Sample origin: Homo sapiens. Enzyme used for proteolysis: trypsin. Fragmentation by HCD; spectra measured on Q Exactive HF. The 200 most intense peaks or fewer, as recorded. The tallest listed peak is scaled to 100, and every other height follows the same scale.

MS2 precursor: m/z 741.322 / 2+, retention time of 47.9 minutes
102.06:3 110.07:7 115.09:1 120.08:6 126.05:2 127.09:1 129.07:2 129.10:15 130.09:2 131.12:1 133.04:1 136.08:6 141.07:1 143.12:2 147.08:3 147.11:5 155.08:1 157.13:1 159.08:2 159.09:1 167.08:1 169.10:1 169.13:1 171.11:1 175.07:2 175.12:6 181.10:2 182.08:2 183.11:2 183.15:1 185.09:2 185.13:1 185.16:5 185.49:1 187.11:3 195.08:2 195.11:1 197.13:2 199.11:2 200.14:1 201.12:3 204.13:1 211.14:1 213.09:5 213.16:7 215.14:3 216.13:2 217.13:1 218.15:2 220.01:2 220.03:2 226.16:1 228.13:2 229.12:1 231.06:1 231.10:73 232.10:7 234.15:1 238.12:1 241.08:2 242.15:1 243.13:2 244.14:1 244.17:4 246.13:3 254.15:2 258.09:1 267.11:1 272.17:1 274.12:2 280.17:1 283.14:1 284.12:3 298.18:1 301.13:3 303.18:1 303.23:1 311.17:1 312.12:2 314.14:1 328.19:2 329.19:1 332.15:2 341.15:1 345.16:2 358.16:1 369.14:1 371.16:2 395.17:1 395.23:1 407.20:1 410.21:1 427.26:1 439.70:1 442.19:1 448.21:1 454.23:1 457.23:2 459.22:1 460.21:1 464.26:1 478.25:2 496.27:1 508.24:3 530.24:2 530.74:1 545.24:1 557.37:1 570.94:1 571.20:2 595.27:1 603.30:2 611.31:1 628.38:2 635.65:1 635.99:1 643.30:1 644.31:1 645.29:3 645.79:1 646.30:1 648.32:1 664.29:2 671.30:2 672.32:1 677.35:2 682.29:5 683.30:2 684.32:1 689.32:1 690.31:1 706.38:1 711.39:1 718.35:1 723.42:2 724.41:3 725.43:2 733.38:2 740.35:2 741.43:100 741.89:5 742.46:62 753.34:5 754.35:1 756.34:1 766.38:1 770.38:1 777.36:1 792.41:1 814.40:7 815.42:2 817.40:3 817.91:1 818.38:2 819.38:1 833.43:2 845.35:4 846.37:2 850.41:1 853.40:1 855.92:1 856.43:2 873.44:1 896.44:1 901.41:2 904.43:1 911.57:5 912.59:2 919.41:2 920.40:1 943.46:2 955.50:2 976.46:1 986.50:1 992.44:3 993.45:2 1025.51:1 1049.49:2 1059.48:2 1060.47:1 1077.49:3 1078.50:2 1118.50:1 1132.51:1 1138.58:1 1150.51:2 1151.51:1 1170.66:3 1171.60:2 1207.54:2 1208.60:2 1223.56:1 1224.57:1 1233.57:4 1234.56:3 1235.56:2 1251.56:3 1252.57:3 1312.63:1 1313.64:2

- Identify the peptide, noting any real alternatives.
  SSPC(cam)IHYFTGTPD 98%

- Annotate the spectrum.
  immonium H 110.07, immonium F 120.08, immonium C(cam) 133.04, immonium Y 136.08, a(2) 147.08, b(2) 175.07, y(2)-H2O 213.09, y(2) 231.10, y(2)+i 232.10, y(3)-H2O 314.14, y(3) 332.15, y(4)-H2O 371.16, y(8)-H2O(2+) 460.21, internal PC(cam)IH 508.24, b(5) 545.24, y(11)-H2O(2+) 645.29, y(11)-H2O(2+)+i 645.79, y(11)-H2O(2+)+2i 646.30, b(6)-H2O 664.29, internal PC(cam)IHY 671.30, b(6) 682.29, b(6)+i 683.30, b(7) 845.35, y(8)-H2O 919.41, b(8) 992.44, b(10)-H2O 1132.51, b(10) 1150.51, b(10)+i 1151.51, b(11) 1251.56, b(11)+i 1252.57

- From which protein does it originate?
  Secernin-1 (SCRN1, Q12765), residues 287 to 299.

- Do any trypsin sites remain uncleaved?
  No missed cleavages.

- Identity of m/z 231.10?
  What appears at m/z 231.10 is y(2), namely the last 2 residues (PD), charge 1+.

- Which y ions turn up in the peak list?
  y2 and y3.